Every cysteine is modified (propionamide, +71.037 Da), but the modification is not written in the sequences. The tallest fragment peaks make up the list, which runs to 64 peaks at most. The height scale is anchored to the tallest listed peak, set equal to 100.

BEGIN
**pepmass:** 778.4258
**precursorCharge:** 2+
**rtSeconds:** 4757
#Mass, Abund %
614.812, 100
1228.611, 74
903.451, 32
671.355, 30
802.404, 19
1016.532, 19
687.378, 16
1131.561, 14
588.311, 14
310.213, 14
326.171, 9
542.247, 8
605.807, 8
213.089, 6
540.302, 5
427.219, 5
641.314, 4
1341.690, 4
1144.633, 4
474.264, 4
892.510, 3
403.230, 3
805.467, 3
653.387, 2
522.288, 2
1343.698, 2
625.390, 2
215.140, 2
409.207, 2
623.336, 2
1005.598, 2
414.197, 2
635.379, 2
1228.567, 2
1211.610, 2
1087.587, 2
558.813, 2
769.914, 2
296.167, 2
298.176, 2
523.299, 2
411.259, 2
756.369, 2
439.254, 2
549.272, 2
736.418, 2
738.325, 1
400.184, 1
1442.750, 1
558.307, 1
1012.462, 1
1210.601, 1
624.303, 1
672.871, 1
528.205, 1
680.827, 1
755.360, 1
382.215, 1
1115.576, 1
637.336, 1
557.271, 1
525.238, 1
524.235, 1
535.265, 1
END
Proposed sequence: ITIPDLTDVNAIDR
P(correct): 99%
Other possibilities: n/a
PTMs: none
Elemental formula: C67H114N18O24
Backbone bonds with an ion: 11 of 13
Source protein: Gamma-aminobutyric acid receptor subunit beta-2 (GABRB2, P47870)
Residues: 476-489
Measured neutral mass: 1554.837 Da
Ions assigned: [(614.812, "y11²⁺"), (1228.611, "y11"), (903.451, "y8"), (671.355, "y12²⁺"), (802.404, "y7"), (1016.532, "y9"), (687.378, "y6"), (1131.561, "y10"), (588.311, "y5"), (310.213, "b3-H2O"), (326.171, "internal IPD"), (542.247, "internal PDLTD"), (605.807, "y11-H2O²⁺"), (540.302, "b5"), (427.219, "internal TIPD"), (641.314, "internal PDLTDV"), (1341.690, "y12"), (474.264, "y4"), (403.230, "y3"), (653.387, "b6"), (522.288, "b5-H2O"), (625.390, "a6"), (215.140, "b2"), (414.197, "internal NAID"), (635.379, "b6-H2O"), (1211.610, "y11-H2O+i"), (769.914, "precursor-NH3²⁺"), (439.254, "internal IPDL"), (736.418, "b7-H2O"), (400.184, "internal DVNA"), (1442.750, "y13"), (1210.601, "y11-H2O")]

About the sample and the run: The origin of the sample is Homo sapiens. Sample details: material: cerebral cortex; clinical group: chronic traumatic encephalopathy; extract: sarkosyl-insoluble fraction. The protein sample was treated with trypsin for digestion. Instrument of acquisition: timsTOF Pro.